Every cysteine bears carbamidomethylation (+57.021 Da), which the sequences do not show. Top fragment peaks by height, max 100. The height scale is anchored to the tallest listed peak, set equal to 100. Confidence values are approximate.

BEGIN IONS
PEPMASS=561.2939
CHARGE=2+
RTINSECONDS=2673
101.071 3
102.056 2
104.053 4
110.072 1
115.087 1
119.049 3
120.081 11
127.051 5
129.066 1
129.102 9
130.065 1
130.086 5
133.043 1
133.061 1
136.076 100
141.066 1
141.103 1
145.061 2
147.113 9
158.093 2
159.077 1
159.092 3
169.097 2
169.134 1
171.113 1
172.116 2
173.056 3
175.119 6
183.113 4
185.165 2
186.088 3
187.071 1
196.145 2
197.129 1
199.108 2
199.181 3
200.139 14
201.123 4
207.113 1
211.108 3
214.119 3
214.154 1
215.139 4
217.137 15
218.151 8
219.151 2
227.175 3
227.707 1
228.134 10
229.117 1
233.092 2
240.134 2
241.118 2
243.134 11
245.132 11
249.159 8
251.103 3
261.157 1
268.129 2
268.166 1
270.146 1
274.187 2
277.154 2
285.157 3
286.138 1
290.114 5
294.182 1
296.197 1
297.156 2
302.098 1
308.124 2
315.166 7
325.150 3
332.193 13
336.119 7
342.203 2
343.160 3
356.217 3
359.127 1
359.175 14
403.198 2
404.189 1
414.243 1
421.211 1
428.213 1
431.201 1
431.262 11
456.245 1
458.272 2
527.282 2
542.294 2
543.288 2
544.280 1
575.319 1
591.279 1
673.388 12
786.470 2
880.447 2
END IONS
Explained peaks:
- y1, 147.113
- y2, 218.151
- y3, 332.193
- y4, 431.262
- y6, 673.388
- y7, 786.470
- b2, 173.056
- b3, 336.119
- y1-H2O, 129.102
- y1-NH3, 130.086
- y2-H2O, 200.139
- y2-NH3, 201.123
- y3-NH3, 315.166
- y5-H2O, 542.294
- b5-H2O, 544.280
- a2, 145.061
- a3, 308.124
- internal NA-CO, 158.093
- internal NA, 186.088
- internal IL-CO, 199.181
- internal EV-H2O, 211.108
- internal VN, 214.119
- internal LE-CO, 215.139
- internal IL, 227.175
- internal EV, 229.117
- internal LE, 243.134
- internal YI-CO, 249.159
- internal YI, 277.154
- internal VNA, 285.157
- internal EVN-H2O, 325.150
- internal LEV, 342.203
- internal EVN, 343.160
- internal ILE, 356.217
- internal LEVN, 456.245
- imm. E, 102.056
- imm. Y, 136.076
Proposed peptide: GDYILEVNAK - 99%
Modified residues: none
Monoisotopic mass: 1120.5764 Da
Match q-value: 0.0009
Precursor neutral mass: 1120.573 Da
Residues whose order the peaks leave open: G1-D2, L5-E6

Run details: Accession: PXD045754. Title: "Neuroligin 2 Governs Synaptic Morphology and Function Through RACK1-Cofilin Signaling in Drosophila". Source organism: Drosophila melanogaster. Sample details: extract: affinity pull-down. Proteolysis was carried out with trypsin. Spectra were recorded on Q Exactive using HCD fragmentation.